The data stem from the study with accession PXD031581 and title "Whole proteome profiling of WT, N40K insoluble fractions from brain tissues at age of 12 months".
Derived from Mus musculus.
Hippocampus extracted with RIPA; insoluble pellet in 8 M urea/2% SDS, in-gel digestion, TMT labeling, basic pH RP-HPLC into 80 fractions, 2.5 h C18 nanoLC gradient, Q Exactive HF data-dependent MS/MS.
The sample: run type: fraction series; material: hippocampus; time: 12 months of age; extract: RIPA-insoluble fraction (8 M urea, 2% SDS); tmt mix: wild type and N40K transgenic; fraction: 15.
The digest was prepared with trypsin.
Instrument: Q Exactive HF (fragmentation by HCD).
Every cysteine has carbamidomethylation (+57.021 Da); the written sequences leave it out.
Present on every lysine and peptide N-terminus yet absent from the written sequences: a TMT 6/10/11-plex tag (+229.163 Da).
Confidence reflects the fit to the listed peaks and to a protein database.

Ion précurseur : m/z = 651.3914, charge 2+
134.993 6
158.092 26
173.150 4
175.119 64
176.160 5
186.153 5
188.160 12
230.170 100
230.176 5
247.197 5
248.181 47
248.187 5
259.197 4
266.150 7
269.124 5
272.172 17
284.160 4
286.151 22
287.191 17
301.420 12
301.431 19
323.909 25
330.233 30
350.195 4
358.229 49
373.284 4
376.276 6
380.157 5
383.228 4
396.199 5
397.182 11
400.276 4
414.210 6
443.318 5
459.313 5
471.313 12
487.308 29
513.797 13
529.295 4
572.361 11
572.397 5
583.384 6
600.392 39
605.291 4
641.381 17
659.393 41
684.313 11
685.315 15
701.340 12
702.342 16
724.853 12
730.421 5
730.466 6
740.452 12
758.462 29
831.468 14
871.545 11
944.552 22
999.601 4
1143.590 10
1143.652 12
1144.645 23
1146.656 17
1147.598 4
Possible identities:
* QITSVLQQR: 0.99
Mods: only the fixed ones; Molecular formula: C53[13C]4H101N16[15N]O17; Monoisotopic mass: 1300.7666 Da; Bonds covered: 8 of 8; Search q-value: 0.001; Taxon: Mus musculus; Precursor neutral mass: 1300.768 Da
Peaks accounted for:
158.09,y1-NH3
175.12,y1
230.17,cleaved tag
286.15,y2-NH3
330.23,a1
358.23,b1
414.21,y3-NH3
443.32,a2
471.31,b2
572.36,b3
641.38,b4-H2O
659.39,b4
730.42,y6
730.47,a5
740.45,b5-H2O
758.46,b5
831.47,y7
871.55,b6
944.55,y8
999.60,b7